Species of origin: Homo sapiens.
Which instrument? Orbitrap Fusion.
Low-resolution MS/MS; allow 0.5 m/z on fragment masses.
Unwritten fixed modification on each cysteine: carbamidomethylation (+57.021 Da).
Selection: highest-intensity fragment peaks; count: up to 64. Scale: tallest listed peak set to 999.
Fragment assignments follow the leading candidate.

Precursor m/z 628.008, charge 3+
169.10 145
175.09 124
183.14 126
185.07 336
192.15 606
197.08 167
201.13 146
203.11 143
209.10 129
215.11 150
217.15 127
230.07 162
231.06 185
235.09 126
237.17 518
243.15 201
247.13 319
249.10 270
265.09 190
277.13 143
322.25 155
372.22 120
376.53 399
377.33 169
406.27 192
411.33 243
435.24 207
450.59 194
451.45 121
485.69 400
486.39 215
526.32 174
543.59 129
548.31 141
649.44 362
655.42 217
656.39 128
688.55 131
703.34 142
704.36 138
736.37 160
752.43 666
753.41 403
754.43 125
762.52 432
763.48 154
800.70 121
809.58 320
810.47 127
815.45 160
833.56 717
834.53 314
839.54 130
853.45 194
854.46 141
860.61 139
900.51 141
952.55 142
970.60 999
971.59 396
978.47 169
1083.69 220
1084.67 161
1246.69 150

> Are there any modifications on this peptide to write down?
Modified: yes (a heavy SILAC label on R15).

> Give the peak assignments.
185.07  y1
322.25  y2
435.24  y3
548.31  y4
649.44  y5
762.52  y6
833.56  y7
970.60  y8
485.69  y8 2+
1083.69  y9
1246.69  y10
688.55  y11 2+
809.58  y13 2+
265.09  b2
952.55  y8-H2O
247.13  b2-H2O
237.17  a2
763.48  y6 M+1
834.53  y7 M+1
971.59  y8 M+1
1084.67  y9 M+1

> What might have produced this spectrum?
YTELEYIHALTLLHR(+10.01) [0.99]

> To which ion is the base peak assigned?
mz=970.60; ion=y8; description=the last 8 residues (HALTLLHR), charge 1+

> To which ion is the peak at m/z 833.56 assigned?
m/z 833.56, ion y7, the last 7 residues (ALTLLHR), charge 1+.

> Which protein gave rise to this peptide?
Exocyst complex component 4 (EXOC4, Q96A65), residues 920 to 934.

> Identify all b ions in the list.
b2.